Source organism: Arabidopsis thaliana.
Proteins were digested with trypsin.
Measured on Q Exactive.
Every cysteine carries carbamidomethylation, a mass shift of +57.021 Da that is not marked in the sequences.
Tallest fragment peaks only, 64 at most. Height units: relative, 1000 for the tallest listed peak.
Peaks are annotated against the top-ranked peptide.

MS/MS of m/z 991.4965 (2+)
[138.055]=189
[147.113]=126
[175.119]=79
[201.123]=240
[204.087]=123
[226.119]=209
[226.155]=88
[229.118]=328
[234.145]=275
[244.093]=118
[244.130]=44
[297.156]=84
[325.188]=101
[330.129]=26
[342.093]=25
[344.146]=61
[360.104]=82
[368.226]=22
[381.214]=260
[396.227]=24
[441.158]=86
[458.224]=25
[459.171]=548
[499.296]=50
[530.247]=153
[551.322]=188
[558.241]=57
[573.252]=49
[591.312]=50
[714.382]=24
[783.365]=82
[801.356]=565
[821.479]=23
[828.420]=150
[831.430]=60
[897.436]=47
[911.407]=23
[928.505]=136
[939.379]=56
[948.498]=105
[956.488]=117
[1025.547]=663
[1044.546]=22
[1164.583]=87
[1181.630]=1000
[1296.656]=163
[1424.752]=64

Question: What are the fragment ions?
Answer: 147.11 -> y1, 234.15 -> y2, 381.21 -> y3, 551.32 -> y5, 714.38 -> y6, 828.42 -> y7, 956.49 -> y8, 1181.63 -> y10, 591.31 -> y10²⁺, 1296.66 -> y11, 1424.75 -> y12, 229.12 -> b2, 344.15 -> b3, 459.17 -> b4, 558.24 -> b5, 801.36 -> b7, 441.16 -> b4-H2O, 201.12 -> a2, 530.25 -> a5, 226.16 -> int PK, 244.13 -> int KD, 330.13 -> int DDV, 342.09 -> int EDD-H2O, 360.10 -> int EDD, 458.22 -> int DDVK

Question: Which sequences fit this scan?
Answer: VEDDVKDPKQNYGLFSK [99%]

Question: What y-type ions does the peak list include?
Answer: y1, y2, y3, y5, y6, y7, y8, y10, y11 and y12.